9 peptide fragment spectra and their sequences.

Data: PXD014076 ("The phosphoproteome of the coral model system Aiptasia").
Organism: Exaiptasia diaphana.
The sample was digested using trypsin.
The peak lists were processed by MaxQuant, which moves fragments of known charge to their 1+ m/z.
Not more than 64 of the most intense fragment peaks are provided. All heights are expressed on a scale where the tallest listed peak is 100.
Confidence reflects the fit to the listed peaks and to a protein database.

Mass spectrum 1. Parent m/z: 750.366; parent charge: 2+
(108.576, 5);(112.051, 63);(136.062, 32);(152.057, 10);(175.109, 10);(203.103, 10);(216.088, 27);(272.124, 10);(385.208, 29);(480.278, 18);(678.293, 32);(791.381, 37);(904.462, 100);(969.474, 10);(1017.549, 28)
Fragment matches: [(678.293, "y6"), (791.381, "y7 +I"), (904.462, "y8 +I"), (1017.549, "y9 +I"), (203.103, "b2 +TT"), (272.124, "b3-H3PO4"), (385.208, "b4-H3PO4"), (175.109, "a2")]
Match: TTS[Phospho]LIIISEADEK
Conf.: 0.90
Source protein: 1-phosphatidylinositol 4,5-bisphosphate phosphodiesterase (A0A913XL11) | Taxon: Exaiptasia diaphana | Precursor neutral mass: 1498.717 Da

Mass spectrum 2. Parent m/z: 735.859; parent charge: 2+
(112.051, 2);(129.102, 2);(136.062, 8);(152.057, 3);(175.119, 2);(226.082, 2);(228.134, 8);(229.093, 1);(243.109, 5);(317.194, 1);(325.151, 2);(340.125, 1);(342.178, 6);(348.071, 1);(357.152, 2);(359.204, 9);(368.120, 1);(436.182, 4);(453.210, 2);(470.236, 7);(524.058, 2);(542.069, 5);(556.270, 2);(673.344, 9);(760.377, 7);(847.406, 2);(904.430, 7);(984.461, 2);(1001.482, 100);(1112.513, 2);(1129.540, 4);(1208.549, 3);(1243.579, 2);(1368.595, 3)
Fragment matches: [(175.119, "y1 +R"), (317.194, "y3 +AA"), (673.344, "y6 +PMQ"), (760.377, "y7 +S"), (847.406, "y8 +S"), (904.430, "y9 +G"), (1001.482, "y10 +P"), (1129.540, "y11 +Q"), (1243.579, "y12 +N"), (228.134, "b2 +LN"), (342.178, "b3 +N"), (470.236, "b4 +Q"), (984.461, "y10-NH3"), (1112.513, "y11-NH3"), (556.270, "y11-H2O²⁺"), (325.151, "b3-NH3"), (453.210, "b4-NH3"), (229.093, "int(NN)"), (243.109, "int(NQ)"), (357.152, "int(NNQ)")]
Match: LNNQPGSSPMQAAR
Conf.: 0.99
Source protein: Phosphate carrier protein, mitochondrial-like (A0A913XGT0) | Taxon: Exaiptasia diaphana | Precursor neutral mass: 1469.703 Da

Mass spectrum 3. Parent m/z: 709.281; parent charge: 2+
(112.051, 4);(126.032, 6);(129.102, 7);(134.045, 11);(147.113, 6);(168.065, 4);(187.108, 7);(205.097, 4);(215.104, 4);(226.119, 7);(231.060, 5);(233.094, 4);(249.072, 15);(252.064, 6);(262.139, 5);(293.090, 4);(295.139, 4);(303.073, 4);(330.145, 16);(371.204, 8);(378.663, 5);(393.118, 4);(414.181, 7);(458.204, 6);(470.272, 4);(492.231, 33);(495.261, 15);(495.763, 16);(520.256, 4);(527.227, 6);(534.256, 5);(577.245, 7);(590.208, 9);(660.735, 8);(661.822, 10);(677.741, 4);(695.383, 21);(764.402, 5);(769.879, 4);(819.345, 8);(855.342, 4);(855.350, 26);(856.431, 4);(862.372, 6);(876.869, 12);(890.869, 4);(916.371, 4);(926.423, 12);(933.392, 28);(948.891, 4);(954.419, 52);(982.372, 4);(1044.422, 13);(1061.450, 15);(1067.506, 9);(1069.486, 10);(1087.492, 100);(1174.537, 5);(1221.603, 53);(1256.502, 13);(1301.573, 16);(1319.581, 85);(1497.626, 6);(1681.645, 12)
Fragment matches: [(147.113, "y1 +K"), (371.204, "y3 +SH"), (470.272, "y4 +V"), (695.383, "y6 +PQ"), (1087.492, "y9 +PQS[Phospho]"), (129.102, "y1-H2O"), (764.402, "y7-H3PO4"), (1069.486, "y9-H2O"), (495.261, "y9-H3PO4²⁺"), (233.094, "b2-H3PO4"), (330.145, "b3-H3PO4"), (458.204, "b4-H3PO4"), (303.073, "a2"), (393.118, "int(PQS[Phospho])"), (495.763, "y9-H3PO4²⁺+i")]
Match: S[Phospho]YPQS[Phospho]PQVSHK
Conf.: 0.99
Precursor neutral mass: 1416.547 Da

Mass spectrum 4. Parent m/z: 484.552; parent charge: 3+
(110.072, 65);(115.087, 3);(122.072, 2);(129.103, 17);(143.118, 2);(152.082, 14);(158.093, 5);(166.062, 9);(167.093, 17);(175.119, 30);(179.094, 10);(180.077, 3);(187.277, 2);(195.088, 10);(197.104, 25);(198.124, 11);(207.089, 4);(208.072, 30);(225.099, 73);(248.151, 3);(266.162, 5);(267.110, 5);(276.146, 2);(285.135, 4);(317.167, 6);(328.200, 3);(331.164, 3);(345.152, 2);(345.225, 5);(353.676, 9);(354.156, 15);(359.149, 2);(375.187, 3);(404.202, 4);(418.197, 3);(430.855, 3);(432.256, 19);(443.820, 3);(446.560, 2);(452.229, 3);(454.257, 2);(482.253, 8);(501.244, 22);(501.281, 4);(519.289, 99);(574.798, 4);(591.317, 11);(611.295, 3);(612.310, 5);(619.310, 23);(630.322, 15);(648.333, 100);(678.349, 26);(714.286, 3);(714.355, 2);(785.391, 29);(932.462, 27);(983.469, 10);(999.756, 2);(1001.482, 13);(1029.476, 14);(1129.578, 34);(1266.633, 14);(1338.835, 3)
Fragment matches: [(175.119, "y1 +R"), (345.225, "y3 +GI"), (432.256, "y4 +S"), (519.289, "y5 +S"), (648.333, "y6 +E"), (785.391, "y7 +H"), (932.462, "y8 +F"), (225.099, "b2 +SH"), (158.093, "y1-NH3"), (328.200, "y3-NH3"), (501.281, "y5-H2O"), (630.322, "y6-H2O"), (1001.482, "y9-H3PO4"), (501.244, "y9-H3PO4²⁺"), (1129.578, "y10-H3PO4"), (1266.633, "y11-H3PO4"), (207.089, "b2-H2O"), (353.676, "b6-H3PO4²⁺"), (418.197, "b7-H3PO4²⁺"), (197.104, "a2"), (266.162, "int(HK)"), (267.110, "int(HE)"), (285.135, "int(FH)"), (110.072, "imm H")]
Match: SHKS[Phospho]FHESSGIR
Conf.: 0.99
Precursor neutral mass: 1450.634 Da

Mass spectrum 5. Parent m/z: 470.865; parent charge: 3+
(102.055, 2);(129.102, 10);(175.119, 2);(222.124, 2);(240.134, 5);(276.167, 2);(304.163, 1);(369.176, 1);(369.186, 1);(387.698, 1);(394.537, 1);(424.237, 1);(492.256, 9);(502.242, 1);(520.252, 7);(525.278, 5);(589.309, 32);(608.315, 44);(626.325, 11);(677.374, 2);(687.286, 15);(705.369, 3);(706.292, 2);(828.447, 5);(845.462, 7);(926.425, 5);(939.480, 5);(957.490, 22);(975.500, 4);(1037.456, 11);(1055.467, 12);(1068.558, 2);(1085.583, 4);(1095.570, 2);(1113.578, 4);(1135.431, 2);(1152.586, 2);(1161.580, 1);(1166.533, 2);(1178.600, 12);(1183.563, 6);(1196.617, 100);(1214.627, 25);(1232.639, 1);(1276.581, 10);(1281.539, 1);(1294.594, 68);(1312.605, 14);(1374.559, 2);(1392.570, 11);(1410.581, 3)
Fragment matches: [(175.119, "y1 +R"), (276.167, "y2 +T"), (687.286, "y5 +PS[Phospho]F"), (1281.539, "y9"), (1135.431, "b8"), (492.256, "y4-H3PO4"), (589.309, "y5-H3PO4"), (926.425, "y7-H3PO4"), (1055.467, "y8-H3PO4"), (1183.563, "y9-H3PO4"), (240.134, "b2-H2O"), (369.176, "b3-H2O"), (525.278, "b4-H2O"), (626.325, "b5-H3PO4"), (706.292, "b5-H2O"), (102.055, "a1"), (1410.581, "p")]
Match: EKERT[Phospho]PS[Phospho]FTR
Conf.: 0.98
Source protein: Dystonin-like (A0A913WYD5) | Taxon: Exaiptasia diaphana | Precursor neutral mass: 1409.573 Da

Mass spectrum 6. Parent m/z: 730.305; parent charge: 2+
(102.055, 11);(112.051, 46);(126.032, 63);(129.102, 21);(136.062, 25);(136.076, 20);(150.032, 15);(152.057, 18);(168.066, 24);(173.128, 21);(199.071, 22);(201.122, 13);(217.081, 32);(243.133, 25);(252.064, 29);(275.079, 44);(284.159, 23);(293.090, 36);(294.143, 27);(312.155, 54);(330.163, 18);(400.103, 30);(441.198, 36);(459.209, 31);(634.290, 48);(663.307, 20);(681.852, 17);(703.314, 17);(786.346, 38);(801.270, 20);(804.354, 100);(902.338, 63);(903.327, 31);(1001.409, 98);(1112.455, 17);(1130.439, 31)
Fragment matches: [(634.290, "y5"), (801.270, "y6 +S[Phospho]"), (902.338, "y7 +T"), (1001.409, "y8 +V"), (1130.439, "y9 +E"), (217.081, "b2 +ES"), (330.163, "b3 +I"), (459.209, "b4 +E"), (129.102, "y1-H2O"), (703.314, "y6-H3PO4"), (804.354, "y7-H3PO4"), (1112.455, "y9-H2O"), (199.071, "b2-H2O"), (312.155, "b3-H2O"), (441.198, "b4-H2O"), (102.055, "a1"), (173.128, "int(SI-CO)"), (201.122, "int(SI)"), (243.133, "int(IE)")]
Match: ESIEVTS[Phospho]PM[Oxidation]ENK
Conf.: 0.98
Precursor neutral mass: 1458.595 Da

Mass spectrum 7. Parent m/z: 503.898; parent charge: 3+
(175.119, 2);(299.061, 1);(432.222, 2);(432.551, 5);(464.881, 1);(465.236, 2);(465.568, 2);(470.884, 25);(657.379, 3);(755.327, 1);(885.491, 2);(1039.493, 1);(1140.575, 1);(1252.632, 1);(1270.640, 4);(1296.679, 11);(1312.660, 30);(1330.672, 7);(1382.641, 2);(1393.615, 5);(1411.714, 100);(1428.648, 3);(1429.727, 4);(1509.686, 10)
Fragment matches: [(175.119, "y1 +R"), (657.379, "y5"), (885.491, "y7 +ID"), (1140.575, "y10-H3PO4"), (1296.679, "y11-H3PO4"), (755.327, "b7-H3PO4"), (1039.493, "b9-H3PO4"), (1509.686, "p")]
Match: DREGS[Phospho]IDRQPTR
Conf.: 0.90
Source protein: non-specific serine/threonine protein kinase (A0A913XH34) | Taxon: Exaiptasia diaphana | Precursor neutral mass: 1508.672 Da

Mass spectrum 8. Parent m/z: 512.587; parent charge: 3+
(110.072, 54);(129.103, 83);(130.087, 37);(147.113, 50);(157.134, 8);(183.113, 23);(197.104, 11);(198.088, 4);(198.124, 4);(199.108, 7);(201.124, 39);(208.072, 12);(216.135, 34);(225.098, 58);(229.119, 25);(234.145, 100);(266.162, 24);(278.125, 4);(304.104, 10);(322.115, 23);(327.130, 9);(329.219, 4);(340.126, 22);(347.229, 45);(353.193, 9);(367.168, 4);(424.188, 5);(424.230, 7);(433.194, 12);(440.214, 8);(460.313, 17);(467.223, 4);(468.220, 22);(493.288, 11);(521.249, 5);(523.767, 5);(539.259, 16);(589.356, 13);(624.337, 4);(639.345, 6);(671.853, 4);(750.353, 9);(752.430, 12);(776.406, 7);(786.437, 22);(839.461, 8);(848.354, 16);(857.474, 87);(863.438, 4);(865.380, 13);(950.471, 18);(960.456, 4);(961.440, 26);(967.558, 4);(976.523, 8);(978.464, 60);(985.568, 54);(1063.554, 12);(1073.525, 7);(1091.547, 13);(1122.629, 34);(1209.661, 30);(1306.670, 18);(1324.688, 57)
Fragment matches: [(147.113, "y1 +K"), (234.145, "y2 +S"), (347.229, "y3 +L"), (460.313, "y4 +L"), (589.356, "y5 +E"), (229.119, "b2 +ID"), (129.103, "y1-H2O"), (130.087, "y1-NH3"), (216.135, "y2-H2O"), (329.219, "y3-H2O"), (786.437, "y7-H3PO4"), (857.474, "y8-H3PO4"), (985.568, "y9-H3PO4"), (493.288, "y9-H3PO4²⁺"), (1122.629, "y10-H3PO4"), (1209.661, "y11-H3PO4"), (1324.688, "y12-H3PO4"), (978.464, "b9-H3PO4"), (1091.547, "b10-H3PO4"), (201.124, "a2"), (197.104, "int(SH-CO)"), (225.098, "int(SH)"), (266.162, "int(HK)"), (322.115, "int(DSH-H2O)"), (340.126, "int(DSH)"), (353.193, "int(SHK)"), (424.230, "int(SHKA)"), (468.220, "int(DSHK)"), (110.072, "imm H")]
Match: IDSHKAS[Phospho]QELLSK
Conf.: 0.99
Source protein: Spectrin alpha chain (A0A913XIN2) | Taxon: Exaiptasia diaphana | Precursor neutral mass: 1534.739 Da

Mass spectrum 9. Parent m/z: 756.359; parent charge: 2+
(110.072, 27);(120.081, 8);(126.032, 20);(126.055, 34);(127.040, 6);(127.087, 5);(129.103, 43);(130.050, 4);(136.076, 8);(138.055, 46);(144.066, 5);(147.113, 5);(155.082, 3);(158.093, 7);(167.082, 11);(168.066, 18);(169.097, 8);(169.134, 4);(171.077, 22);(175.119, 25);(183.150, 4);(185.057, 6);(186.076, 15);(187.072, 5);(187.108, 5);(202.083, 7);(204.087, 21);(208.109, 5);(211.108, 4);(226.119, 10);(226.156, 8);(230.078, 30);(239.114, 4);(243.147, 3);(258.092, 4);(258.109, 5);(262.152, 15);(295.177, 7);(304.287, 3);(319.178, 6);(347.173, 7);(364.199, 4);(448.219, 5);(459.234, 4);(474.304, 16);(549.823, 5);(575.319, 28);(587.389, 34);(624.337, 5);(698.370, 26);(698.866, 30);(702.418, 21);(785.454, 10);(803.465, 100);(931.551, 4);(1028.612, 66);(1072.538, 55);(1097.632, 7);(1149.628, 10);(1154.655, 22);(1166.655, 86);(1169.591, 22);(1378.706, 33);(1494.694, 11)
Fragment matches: [(175.119, "y1 +R"), (262.152, "y2 +S"), (474.304, "y4 +LV"), (587.389, "y5 +I"), (702.418, "y6 +D"), (803.465, "y7 +T"), (931.551, "y8 +K"), (1028.612, "y9 +P"), (230.078, "b2 +ND"), (158.093, "y1-NH3"), (785.454, "y7-H2O"), (1097.632, "y10-H3PO4"), (202.083, "a2")]
Match: NDSS[Phospho]PKTDILVSR
Conf.: 0.90
Could also be: NDS[Phospho]SPKTDILVSR, 0.05
Localization is not certain.
Source protein: Transporter (A0A913X8I6) | Taxon: Exaiptasia diaphana | Precursor neutral mass: 1510.703 Da